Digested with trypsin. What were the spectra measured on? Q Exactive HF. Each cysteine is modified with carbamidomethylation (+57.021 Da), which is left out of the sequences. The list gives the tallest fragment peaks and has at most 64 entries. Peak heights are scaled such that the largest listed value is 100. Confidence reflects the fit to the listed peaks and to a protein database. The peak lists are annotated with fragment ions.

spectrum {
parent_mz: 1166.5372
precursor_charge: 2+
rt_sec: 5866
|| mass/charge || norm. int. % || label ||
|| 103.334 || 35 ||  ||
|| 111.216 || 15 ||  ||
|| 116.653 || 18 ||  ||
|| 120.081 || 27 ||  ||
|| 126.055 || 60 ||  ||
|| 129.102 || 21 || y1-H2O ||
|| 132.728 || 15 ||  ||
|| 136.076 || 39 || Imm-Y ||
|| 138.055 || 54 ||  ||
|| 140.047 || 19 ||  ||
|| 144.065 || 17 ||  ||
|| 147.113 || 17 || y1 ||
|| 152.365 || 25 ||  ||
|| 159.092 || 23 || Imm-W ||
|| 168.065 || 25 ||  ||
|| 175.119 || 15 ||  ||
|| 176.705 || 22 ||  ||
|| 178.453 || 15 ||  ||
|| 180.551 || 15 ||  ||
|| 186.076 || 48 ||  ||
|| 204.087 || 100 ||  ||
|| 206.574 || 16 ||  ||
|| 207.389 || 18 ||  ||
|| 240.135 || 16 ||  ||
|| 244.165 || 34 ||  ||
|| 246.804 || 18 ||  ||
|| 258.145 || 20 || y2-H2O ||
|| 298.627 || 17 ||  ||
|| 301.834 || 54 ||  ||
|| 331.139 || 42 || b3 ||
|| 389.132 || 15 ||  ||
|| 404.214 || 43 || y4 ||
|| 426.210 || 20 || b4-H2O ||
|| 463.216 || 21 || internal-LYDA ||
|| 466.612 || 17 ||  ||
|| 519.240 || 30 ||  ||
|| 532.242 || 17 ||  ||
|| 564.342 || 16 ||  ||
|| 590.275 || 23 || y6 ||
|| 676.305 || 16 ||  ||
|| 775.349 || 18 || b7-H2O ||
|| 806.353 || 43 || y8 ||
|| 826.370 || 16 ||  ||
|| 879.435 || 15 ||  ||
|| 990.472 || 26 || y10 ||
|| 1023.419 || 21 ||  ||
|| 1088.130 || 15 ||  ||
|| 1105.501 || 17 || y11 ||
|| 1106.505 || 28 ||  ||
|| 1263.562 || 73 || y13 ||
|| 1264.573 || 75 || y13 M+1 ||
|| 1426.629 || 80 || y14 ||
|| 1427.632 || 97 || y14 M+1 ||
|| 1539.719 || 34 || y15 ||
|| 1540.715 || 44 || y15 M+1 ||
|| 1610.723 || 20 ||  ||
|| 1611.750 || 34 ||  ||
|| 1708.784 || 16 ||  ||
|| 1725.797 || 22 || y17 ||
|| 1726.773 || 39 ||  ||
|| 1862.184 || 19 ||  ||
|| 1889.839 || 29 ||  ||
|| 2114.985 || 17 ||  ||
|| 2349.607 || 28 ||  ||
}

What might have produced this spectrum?
WGSLYDALYGTDAISEEGGAEK [0.99]

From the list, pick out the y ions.
y1, y4, y6, y8, y10, y11, y13, y14, y15 and y17.